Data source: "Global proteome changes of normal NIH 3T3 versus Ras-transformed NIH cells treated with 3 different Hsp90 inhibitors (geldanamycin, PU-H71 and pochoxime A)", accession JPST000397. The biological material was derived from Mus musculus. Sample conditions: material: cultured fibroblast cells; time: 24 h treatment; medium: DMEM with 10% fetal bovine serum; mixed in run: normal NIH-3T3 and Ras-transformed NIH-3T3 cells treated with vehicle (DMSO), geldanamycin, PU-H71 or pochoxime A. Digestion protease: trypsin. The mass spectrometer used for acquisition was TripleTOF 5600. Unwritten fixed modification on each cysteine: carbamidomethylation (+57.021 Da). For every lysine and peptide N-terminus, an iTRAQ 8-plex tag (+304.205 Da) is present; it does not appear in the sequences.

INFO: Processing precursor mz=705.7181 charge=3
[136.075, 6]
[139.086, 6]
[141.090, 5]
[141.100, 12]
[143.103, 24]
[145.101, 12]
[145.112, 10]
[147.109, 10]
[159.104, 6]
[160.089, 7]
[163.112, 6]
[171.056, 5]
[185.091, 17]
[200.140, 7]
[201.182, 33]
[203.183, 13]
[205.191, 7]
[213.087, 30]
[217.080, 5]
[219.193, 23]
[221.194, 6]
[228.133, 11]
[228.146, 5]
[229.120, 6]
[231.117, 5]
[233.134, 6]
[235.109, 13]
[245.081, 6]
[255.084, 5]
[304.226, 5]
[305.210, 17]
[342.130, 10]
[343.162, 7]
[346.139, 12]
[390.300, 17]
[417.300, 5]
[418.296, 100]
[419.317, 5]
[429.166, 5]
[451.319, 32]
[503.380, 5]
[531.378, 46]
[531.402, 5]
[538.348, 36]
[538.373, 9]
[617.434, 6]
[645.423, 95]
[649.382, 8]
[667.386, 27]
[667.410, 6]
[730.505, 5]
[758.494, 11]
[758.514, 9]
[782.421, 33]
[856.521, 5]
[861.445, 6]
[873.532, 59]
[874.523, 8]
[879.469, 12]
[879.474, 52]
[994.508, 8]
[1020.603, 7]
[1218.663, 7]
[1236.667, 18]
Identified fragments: 451.32 y(1), 538.35 y(2), 667.39 y(3), 782.42 y(4), 879.47 y(5), 994.51 y(6), 418.30 b(1), 531.38 b(2), 645.42 b(3), 758.51 b(4), 873.53 b(5), 1020.60 b(6), 1236.67 b(8), 649.38 y(3)-H2O, 856.52 b(5)-NH3, 1218.66 b(8)-H2O, 390.30 a(1), 503.38 a(2), 617.43 a(3), 185.09 int. DP-CO, 200.14 int. IN-CO, 213.09 int. DP, 217.08 int. TD, 228.13 int. IN, 229.12 int. ID, 342.13 int. PDE, 343.16 int. NID, 305.21 intact tag
Proposed sequence: LINIDFTDPDESK, near certain
PTMs: only the fixed ones
Formula: C80[13C]14H151N21[15N]2O31
Explained intensity: 68%
Bonds covered: 12 of 12
Protein: Prolyl endopeptidase (Prep, Q9QUR6)
Measured neutral mass: 2114.132 Da
Order taken from the database: none